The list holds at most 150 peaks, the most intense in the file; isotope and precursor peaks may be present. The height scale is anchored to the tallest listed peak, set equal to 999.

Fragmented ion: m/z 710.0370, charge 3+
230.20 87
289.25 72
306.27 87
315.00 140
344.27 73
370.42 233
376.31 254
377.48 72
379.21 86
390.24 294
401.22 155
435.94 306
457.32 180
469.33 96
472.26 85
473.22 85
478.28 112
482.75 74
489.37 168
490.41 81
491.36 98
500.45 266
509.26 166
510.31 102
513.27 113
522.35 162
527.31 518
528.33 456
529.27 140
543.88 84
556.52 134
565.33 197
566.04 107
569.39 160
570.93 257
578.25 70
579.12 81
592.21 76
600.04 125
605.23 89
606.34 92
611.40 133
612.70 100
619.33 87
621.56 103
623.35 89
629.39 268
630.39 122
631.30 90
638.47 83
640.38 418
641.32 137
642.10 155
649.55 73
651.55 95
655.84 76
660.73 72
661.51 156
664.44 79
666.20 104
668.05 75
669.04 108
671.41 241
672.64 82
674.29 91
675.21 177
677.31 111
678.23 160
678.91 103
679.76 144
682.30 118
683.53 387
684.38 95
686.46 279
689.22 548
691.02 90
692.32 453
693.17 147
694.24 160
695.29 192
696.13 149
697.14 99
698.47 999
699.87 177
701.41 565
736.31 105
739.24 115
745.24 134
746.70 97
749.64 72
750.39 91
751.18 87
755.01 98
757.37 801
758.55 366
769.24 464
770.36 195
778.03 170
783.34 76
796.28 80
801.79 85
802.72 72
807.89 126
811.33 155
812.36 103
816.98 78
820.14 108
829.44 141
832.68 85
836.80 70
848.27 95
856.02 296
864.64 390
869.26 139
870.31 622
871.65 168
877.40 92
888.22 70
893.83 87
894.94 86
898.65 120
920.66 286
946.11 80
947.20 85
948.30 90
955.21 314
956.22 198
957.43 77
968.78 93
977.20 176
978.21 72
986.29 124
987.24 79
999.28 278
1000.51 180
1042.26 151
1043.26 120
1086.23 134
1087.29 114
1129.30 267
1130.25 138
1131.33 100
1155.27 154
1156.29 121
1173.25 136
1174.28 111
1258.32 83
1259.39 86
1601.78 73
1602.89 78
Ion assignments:
y2	289.25
y3	390.24
y4	527.31
y5	640.38
y6	769.24
y7	955.21
y9^2	565.33
y11^2	686.46
y12^2	750.39
y14^2	836.80
b1	344.27
b2	457.32
b4	629.39
b5	757.37
b6^2	435.94
b8^2	543.88
b12	1601.78
b14^2	920.66
b9-H2O^2	578.25
b13^2 or b6	870.31
b4+i	630.39
y5+i	641.32
b5+i	758.55
y6+i	770.36
y7+i	956.22
b12+i	1602.89
Proposed peptide: [+229.1629]-NIATQLESSWELHTNR
Estimated probability: 0.99
Chemical formula: C89[13C]4H147N26[15N]O30; Calculated mass: 2127.0912 Da; Precursor mass error: -0.9 ppm; Matched intensity: 27%; Bond coverage: 13 of 15; From protein: E3 ubiquitin-protein ligase HECTD1 (HECTD1, Q9ULT8); Position in protein: 861-876; Taxon: Homo sapiens; Neutral mass: 2127.089 Da

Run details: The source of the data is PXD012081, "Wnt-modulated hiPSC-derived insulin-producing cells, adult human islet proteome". The biological material was derived from Homo sapiens. Recorded for this sample: run type: fraction series; material: hiPSC-derived pancreatic endocrine cells and adult pancreatic islets (mixed in TMT pool); extract: basic pH reversed-phase peptide fraction. The proteins were cleaved with trypsin. These are CID spectra acquired on Orbitrap Fusion. The fragment scans are low resolution (about ±0.5 m/z).